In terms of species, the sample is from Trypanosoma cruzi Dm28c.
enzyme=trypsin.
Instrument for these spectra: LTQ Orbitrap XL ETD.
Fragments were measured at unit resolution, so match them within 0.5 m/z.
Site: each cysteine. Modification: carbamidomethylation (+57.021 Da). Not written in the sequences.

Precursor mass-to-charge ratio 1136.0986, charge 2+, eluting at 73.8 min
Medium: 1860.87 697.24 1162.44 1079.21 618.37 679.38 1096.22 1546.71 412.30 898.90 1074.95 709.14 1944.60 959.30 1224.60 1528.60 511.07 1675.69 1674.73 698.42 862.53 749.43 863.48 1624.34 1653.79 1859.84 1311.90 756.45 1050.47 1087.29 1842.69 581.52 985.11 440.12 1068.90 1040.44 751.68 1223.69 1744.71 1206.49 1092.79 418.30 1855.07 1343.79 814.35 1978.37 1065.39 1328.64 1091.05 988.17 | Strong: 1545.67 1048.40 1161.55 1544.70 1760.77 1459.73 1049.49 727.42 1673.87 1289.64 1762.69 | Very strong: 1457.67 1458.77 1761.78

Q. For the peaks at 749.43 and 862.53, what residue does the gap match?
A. The difference is 113.10, which corresponds to leucine or isoleucine (L/I), residue mass 113.08.

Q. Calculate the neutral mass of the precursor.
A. It is 2270.183 Da, since (m/z − 1.00728) × 2 gives that value.

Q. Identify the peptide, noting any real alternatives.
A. AAGVIVSESPAQLGELMAEAISK
Estimated confidence: 99%

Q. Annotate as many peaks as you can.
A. 412.30 b5, 418.30 y4, 511.07 b6, 581.52 y11(2+), 618.37 y6, 727.42 b8, 749.43 y7, 814.35 b9, 862.53 y8, 1048.40 y10, 1049.49 y10 M+1, 1065.39 y21(2+), 1161.55 y11, 1162.44 y11 M+1, 1206.49 b13-17, 1223.69 b13, 1289.64 y12, 1343.79 y13-17, 1457.67 y14, 1458.77 y14 M+1, 1544.70 y15, 1653.79 b17, 1673.87 y16, 1674.73 y16 M+1, 1760.77 y17, 1859.84 y18

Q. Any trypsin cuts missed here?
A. None present.

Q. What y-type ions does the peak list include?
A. y4, y6, y7, y8, y10, y11, y12, y14, y15, y16, y17, y18 and y21.